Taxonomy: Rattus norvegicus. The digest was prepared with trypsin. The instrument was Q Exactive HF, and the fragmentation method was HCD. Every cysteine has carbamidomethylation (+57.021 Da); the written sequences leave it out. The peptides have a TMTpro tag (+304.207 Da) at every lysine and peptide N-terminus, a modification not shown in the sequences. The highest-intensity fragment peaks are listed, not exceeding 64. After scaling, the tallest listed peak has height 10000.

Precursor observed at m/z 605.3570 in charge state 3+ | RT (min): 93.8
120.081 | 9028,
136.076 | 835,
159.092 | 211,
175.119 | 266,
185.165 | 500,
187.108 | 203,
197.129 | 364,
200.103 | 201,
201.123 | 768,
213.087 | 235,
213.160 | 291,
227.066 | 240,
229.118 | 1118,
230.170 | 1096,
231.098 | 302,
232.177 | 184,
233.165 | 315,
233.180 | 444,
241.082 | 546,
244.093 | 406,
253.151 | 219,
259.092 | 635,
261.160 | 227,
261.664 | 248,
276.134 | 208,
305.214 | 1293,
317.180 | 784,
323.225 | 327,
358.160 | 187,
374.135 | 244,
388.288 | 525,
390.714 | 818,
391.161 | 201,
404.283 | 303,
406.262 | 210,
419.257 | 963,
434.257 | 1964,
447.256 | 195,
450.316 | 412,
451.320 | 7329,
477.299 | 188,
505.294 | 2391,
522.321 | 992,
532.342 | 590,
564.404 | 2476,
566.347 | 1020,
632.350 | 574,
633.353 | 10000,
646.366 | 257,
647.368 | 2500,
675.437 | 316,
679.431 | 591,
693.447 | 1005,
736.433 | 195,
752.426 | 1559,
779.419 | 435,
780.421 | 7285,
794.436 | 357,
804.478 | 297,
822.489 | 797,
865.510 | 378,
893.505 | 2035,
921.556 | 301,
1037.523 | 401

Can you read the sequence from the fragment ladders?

Neutral precursor mass: 1813.049 Da, from m/z 605.3570 at charge 3+.

The y ions, taken from the C-terminus, build up from water plus a proton (19.018):
y1 451.320: +432.302 = K(+304.21)
y2 564.404: +113.084 = L/I
y3 693.447: +129.043 = E
y4 822.489: +129.042 = E
y5 921.556: +99.067 = V
Last y ion to MH+: 892.50 = an unread stretch

The b series is read from the N-terminus and starts from a proton (1.007):
b1 434.257: +433.250 = E with the terminal +304.21
b2 505.294: +71.037 = A
b3 633.353: +128.059 = Q
b4 780.421: +147.068 = F
b5 893.505: +113.084 = L/I

The assignment is EAQFLVEELK, and calculation gives its mass as 1813.048 Da. These steps cannot tell L from I.

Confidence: 99%
Fragment annotation: immonium F 120.081, internal-LV-28 185.165, internal-AQ 200.103, internal-VE-28 201.123, internal-LV 213.160, internal-VE 229.118, internal-EE-28 231.098, internal-FL-28 233.165, internal-EE-18 241.082, internal-EE 259.092, internal-FL 261.160, internal-QF 276.134, whole tag 305.214, internal-VEE 358.160, a1 406.262, b1 434.257, y1 451.320, a2 477.299, b2 505.294, y2 564.404, b3 633.353, y3-18 675.437, y3 693.447, a4 752.426, b4 780.421, y4-18 804.478, y4 822.489, a5 865.510, b5 893.505, y5 921.556
Likely interfering peptide: NLDFQDVLDK/3 at m/z 605.68, with b2 532.342, y2 566.347, b3 647.368, y3 679.431, b4 794.436, b6 1037.523